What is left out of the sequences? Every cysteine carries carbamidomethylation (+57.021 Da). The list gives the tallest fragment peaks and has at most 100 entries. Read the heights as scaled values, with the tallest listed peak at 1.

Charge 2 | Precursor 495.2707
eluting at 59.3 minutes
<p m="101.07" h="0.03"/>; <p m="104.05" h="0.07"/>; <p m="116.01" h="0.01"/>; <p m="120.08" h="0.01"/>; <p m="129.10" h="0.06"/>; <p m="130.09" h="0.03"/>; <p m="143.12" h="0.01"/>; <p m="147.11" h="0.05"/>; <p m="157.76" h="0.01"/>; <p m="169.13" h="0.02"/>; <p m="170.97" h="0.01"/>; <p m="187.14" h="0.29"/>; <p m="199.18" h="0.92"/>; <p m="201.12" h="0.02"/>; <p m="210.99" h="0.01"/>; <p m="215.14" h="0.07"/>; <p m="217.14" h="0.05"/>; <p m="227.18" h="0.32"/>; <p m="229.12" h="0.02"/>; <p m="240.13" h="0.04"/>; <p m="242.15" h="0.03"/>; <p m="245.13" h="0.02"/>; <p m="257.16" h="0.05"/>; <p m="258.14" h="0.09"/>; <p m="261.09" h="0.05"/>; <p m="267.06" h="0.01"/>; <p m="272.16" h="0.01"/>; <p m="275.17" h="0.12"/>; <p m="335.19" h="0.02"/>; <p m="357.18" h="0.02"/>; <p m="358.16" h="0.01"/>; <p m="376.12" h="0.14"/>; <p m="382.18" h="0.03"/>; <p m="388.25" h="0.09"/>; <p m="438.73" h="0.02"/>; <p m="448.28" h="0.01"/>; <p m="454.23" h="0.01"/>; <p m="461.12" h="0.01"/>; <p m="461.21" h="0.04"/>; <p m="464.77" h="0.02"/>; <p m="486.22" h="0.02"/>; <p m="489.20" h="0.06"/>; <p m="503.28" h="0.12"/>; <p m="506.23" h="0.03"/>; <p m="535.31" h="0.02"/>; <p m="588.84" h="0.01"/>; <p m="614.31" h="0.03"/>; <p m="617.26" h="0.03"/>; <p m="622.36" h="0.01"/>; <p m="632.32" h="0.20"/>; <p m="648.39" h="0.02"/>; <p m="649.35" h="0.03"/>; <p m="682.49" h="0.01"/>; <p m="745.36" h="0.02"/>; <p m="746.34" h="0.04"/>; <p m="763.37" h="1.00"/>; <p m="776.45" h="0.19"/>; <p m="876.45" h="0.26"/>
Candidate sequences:
1. LLMEDLQK (confident, 99%)
PTMs: none | Chemical formula: C43H76N10O14S | Monoisotopic mass: 988.5263 Da | Share of listed intensity explained: 80% | Backbone bonds with an ion: 7 of 7 | Source protein: NADPH-protochlorophyllide oxidoreductase (AXG93_3825s1070, A0A176W842) | Protein positions: 209-216 | Measured neutral mass: 988.527 Da
Annotation:
147.11  y1 +K
275.17  y2 +Q
388.25  y3 +L
503.28  y4 +D
632.32  y5 +E
763.37  y6 +M
382.18  y6++
876.45  y7 +L
438.73  y7++
227.18  b2 +LL
129.10  y1-H2O
130.09  y1-NH3
257.16  y2-H2O
258.14  y2-NH3
614.31  y5-H2O
745.36  y6-H2O
746.34  y6-NH3
199.18  a2
201.12  int. DL-CO
217.14  int. LM-CO
229.12  int. DL
242.15  int. LQ
245.13  int. LM
261.09  int. ME
357.18  int. DLQ
358.16  int. EDL
376.12  int. MED
486.22  int. EDLQ
489.20  int. LMED
101.07  Imm-Q
104.05  Imm-M
Probably mixed in: TLGALSLTSK, charge 2, m/z 495.79; its peaks: b2 215.14, b3 272.16, y3 335.19, y4 448.28, y5 535.31, y6 648.39, y8 776.45

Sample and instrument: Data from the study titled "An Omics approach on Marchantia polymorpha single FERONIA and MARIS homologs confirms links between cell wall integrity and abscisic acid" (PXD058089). Organism: Marchantia polymorpha. Experimental condition: run type: fraction series; material: thallus with rhizoids; pooled conditions: Tak-1, Tak-2, Mpfer-1, Mpmri-1; extract: strong cation exchange fractionation; fraction: SCX fraction 7. The proteins underwent trypsin digestion. Instrument: Q Exactive Plus, HCD.